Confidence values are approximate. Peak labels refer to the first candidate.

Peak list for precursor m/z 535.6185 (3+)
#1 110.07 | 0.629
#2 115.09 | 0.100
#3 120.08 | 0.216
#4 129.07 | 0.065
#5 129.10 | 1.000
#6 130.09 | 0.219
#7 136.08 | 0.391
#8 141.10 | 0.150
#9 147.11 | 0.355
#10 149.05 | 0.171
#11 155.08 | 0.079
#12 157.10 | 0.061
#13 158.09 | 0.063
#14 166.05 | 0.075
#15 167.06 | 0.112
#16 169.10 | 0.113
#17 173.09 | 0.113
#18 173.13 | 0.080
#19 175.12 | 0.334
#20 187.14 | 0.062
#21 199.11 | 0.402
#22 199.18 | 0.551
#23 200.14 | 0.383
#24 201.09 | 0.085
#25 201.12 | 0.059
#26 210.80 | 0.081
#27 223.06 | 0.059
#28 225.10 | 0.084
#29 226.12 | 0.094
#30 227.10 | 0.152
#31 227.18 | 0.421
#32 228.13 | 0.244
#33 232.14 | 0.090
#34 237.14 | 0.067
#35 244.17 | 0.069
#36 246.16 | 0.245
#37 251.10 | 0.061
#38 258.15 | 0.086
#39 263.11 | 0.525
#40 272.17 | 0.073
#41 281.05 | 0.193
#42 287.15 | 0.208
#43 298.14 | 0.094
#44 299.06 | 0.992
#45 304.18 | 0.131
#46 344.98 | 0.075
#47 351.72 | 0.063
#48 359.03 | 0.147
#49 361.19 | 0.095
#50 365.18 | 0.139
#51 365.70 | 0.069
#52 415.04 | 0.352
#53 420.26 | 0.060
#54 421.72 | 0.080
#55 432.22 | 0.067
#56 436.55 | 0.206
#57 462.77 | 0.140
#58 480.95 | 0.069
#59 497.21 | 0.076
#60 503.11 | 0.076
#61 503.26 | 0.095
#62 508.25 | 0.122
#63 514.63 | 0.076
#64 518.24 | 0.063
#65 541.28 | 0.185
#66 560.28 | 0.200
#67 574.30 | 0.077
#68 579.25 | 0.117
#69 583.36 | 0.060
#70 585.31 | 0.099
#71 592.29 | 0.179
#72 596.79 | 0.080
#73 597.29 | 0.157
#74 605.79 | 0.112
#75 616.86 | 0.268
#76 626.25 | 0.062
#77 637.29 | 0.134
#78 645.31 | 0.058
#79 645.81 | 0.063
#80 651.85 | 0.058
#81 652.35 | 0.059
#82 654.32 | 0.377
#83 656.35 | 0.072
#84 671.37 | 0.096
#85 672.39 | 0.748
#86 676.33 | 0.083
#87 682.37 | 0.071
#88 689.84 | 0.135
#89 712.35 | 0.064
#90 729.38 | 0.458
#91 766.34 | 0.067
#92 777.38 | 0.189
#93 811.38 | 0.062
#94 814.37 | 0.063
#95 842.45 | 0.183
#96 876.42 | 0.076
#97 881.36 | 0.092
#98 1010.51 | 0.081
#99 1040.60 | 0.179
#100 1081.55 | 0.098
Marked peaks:
147.11: y1
1010.51: y9
1081.55: y10
541.28: y10(2+)
605.79: y11(2+)
654.32: y12(2+)
436.55: y12(3+)
689.84: y13(2+)
227.18: b2
129.10: y1-H2O
130.09: y1-NH3
258.15: y2-NH3
712.35: y6-NH3
596.79: y11-H2O(2+)
597.29: y11-NH3(2+)
645.31: y12-H2O(2+)
645.81: y12-NH3(2+)
199.18: a2
298.14: internal APE
579.25: internal PEAGSH
110.07: imm. H
First choice: LLAPEAGSHPQQTQK (prob. 0.99)
Elemental formula: C69H113N21O23
Error: +1.2 ppm
Matched intensity: 30%
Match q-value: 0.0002
Measured neutral mass: 1603.834 Da

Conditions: Origin (species): Homo sapiens. Conditions of this sample: strain: HEK293T; material: cells; treatment: bait: NME4. Digest: trypsin. How were the spectra acquired? On Q Exactive HF, using HCD.